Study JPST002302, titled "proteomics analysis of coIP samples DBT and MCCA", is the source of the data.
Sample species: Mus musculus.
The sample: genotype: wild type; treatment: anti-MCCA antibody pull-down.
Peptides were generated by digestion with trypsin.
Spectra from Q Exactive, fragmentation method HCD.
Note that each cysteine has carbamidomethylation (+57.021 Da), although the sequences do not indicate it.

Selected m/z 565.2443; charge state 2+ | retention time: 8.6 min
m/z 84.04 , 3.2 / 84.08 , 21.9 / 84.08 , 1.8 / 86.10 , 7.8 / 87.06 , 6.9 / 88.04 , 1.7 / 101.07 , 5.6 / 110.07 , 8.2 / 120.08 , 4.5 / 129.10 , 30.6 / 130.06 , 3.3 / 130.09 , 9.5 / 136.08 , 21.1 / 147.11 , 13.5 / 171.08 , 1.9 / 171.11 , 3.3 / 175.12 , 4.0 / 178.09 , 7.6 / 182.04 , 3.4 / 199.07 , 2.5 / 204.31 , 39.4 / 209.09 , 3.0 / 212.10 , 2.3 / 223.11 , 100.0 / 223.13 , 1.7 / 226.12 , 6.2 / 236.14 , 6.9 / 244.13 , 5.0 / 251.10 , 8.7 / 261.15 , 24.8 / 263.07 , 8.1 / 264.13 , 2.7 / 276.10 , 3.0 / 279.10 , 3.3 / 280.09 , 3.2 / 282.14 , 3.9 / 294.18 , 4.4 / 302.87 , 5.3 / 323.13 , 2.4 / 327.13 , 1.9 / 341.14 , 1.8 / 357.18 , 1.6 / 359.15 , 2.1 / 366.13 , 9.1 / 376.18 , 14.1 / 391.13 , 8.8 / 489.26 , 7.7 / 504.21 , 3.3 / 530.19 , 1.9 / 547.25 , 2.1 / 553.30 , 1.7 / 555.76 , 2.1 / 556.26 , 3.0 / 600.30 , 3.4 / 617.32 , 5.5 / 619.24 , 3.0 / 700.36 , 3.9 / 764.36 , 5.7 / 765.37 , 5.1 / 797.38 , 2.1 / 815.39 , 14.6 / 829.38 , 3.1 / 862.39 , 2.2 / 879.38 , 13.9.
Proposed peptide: SYDM(+15.99)QIDNK (prob. 99%)
Elemental formula: C46H72N12O19S
Explained intensity: 71%
Cleavages seen: 7 of 8
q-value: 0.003
Source protein: Methylcrotonoyl-CoA carboxylase subunit alpha, mitochondrial (Mccc1, Q99MR8)
Taxon: Mus musculus
Precursor neutral mass: 1128.474 Da
Ions assigned: 84.04 immonium Q-NH3 | 84.08 immonium K-NH3 | 86.10 immonium L/I | 87.06 immonium N | 88.04 immonium D | 101.07 immonium Q | 129.10 y1-H2O | 130.09 y1-NH3 | 136.08 immonium Y | 147.11 y1 | 223.11 a2 | 244.13 y2-NH3 | 251.10 b2 | 261.15 y2 | 263.07 int(DM(+15.99)) | 276.10 int(M(+15.99)Q) | 279.10 int(YD) | 357.18 int(QID) | 359.15 y3-NH3 | 366.13 b3 | 376.18 y3 | 391.13 int(DM(+15.99)Q) | 489.26 y4 | 504.21 int(DM(+15.99)QI) | 600.30 y5-NH3 | 617.32 y5 | 700.36 y6-CH4SO | 764.36 y6 | 815.39 y7-CH4SO | 879.38 y7